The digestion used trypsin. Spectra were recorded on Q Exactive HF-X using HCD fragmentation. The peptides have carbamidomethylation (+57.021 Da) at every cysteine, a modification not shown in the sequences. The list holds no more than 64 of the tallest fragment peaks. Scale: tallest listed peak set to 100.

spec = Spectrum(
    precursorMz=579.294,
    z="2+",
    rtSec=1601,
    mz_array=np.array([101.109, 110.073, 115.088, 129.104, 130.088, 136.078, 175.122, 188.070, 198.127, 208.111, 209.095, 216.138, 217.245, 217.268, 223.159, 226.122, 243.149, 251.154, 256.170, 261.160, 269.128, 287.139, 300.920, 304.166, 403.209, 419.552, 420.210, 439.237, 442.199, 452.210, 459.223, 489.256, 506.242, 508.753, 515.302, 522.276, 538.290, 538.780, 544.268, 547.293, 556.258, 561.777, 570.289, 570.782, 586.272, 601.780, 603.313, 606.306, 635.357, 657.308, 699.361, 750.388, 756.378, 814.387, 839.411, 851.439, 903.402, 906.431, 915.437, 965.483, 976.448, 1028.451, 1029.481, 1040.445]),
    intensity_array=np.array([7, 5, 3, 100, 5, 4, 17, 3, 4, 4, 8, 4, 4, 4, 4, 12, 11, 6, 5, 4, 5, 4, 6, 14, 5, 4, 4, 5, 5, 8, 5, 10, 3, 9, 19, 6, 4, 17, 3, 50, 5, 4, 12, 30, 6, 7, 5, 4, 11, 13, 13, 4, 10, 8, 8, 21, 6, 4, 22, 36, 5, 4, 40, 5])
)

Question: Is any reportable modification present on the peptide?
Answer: Yes, the peptide carries oxidation on M6.

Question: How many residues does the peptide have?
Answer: 9 residues long.

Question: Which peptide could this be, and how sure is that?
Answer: KNTDLM[Oxidation]TYR (confidence 99%)

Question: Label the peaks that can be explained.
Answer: 547.293 [precursor-CH4SO++]; 1029.481 [y8]; 965.483 [y8-CH4SO]; 570.782 [precursor-NH3++]; 915.437 [y7]; 851.439 [y7-CH4SO]; 175.122 [y1]; 699.361 [y5]; 570.289 [precursor-H2O++]; 226.122 [b2-NH3]; 635.357 [y5-CH4SO]; 243.149 [b2]; 814.387 [y6]; 101.109 [a1]; 586.272 [y4]; 522.276 [y4-CH4SO]; 459.223 [b4]; 439.237 [y3]; 442.199 [b4-NH3]; 750.388 [y6-CH4SO]; 136.078 [imm Y]; 506.242 [y8-H2O++]
Probable second peptide in the scan: AAIM[Oxidation]VTHDER, charge 2, m/z 579.79; its peaks: 256.170 [b3]; 304.166 [y2]; 403.209 [b4]; 556.258 [y4]; 657.308 [y5]; 756.378 [y6]